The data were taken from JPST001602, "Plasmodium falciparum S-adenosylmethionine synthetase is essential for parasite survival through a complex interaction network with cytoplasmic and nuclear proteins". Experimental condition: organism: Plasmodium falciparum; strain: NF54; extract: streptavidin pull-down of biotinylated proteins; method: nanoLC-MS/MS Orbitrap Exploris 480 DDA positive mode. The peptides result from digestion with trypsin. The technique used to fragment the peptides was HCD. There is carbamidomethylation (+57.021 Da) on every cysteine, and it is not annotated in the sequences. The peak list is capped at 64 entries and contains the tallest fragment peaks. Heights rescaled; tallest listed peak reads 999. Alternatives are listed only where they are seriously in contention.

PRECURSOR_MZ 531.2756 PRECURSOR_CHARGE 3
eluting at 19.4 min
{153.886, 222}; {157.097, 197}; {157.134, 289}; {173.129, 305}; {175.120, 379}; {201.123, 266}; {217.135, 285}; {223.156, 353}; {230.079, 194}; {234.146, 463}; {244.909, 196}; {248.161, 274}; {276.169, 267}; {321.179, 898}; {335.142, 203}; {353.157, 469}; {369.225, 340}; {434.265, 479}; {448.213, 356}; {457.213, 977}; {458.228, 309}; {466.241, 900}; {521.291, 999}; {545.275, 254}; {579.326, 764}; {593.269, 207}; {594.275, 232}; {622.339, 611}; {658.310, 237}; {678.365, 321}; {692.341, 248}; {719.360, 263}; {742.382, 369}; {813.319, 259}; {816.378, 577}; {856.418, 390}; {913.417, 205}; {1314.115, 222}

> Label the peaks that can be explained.
234.146 [y2 +SK] | 321.179 [y3 +S] | 434.265 [y4 +I] | 521.291 [y5 +S] | 622.339 [y6 +T] | 353.157 [b3 +NTH] | 466.241 [b4 +I] | 579.326 [b5 +I] | 742.382 [b6 +Y] | 856.418 [b7 +N] | 719.360 [y7-NH3] | 335.142 [b3-H2O] | 173.129 [int(SI-CO)] | 201.123 [int(SI)]

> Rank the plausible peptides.
NTHIIYNNTSISSK
Confidence in the match: 0.99

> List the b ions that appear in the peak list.
b3, b4, b5, b6 and b7.

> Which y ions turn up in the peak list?
y2, y3, y4, y5 and y6.